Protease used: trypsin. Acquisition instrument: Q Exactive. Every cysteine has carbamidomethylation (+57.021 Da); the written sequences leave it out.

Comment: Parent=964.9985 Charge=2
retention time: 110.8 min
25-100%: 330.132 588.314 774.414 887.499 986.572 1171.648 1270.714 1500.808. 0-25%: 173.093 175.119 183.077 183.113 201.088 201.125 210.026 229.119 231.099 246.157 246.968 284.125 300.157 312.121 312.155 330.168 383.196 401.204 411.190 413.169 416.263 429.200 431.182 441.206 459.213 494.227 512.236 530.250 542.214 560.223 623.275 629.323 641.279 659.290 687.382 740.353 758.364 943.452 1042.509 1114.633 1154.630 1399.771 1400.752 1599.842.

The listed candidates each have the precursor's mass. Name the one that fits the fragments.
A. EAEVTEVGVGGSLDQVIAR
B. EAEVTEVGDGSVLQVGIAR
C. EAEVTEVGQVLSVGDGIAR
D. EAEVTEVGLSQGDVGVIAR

Candidate C, EAEVTEVGQVLSVGDGIAR. Number of matched b and y ions: 14 for A, 15 for B, 21 for C and 14 for D.

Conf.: secure, 99%
Peak labels:
173.093	a2
175.119	y1
183.077	b2-H2O
183.113	VT-H2O internal
201.088	b2
201.125	VT internal
229.119	EV internal
231.099	TE internal
246.157	y2
300.157	AEV internal
312.121	b3-H2O
312.155	EVT-H2O internal
330.132	b3
330.168	EVT internal
401.204	a4
411.190	b4-H2O
416.263	y4
429.200	b4
459.213	EVTE internal
512.236	b5-H2O
530.250	b5
588.314	y6
641.279	b6-H2O
659.290	b6
687.382	y7
740.353	b7-H2O
758.364	b7
774.414	y8
887.499	y9
943.452	b9
986.572	y10
1042.509	b10
1114.633	y11
1154.630	y12-NH3
1171.648	y12
1270.714	y13
1399.771	y14
1500.808	y15